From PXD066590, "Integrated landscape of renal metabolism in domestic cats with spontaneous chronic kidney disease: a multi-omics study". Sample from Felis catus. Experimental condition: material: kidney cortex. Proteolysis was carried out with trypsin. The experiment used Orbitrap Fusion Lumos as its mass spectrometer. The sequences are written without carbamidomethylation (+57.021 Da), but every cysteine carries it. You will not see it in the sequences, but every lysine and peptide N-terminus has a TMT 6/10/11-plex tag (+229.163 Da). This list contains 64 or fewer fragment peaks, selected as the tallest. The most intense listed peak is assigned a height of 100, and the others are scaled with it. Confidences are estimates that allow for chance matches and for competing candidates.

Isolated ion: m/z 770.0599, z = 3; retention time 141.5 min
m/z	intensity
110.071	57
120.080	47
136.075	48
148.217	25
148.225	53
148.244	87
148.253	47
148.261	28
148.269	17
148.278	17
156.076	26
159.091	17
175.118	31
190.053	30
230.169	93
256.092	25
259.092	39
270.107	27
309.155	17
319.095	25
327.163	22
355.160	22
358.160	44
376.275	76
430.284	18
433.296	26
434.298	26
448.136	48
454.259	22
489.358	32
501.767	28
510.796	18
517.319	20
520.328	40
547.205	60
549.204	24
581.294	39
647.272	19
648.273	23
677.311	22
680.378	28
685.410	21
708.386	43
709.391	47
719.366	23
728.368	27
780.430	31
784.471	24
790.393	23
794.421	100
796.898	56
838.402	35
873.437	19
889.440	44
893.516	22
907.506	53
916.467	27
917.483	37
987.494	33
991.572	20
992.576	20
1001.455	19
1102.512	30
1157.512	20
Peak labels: 120.080 -> imm. F | 136.075 -> imm. Y | 175.118 -> y1 | 230.169 -> whole tag | 430.284 -> b2 | 517.319 -> b3 | 680.378 -> b4 | 794.421 -> b5 | 838.402 -> y7 | 907.506 -> b6 | 1102.512 -> y9
Possible peptides:
1. TVSYNLLADTYAQTEFSR, very strong
Molecular formula: C100[13C]4H159N24[15N]O34
Theoretical neutral mass: 2307.1586 Da
Share of listed intensity explained: 23%
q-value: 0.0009
Protein: Phosphodiesterase 12 (PDE12, A0ABI7ZSS5)
Location: 296-313
Measured neutral mass: 2307.158 Da
Order taken from the database: T1-V2, L7-D9, T10-Y11, A12-S17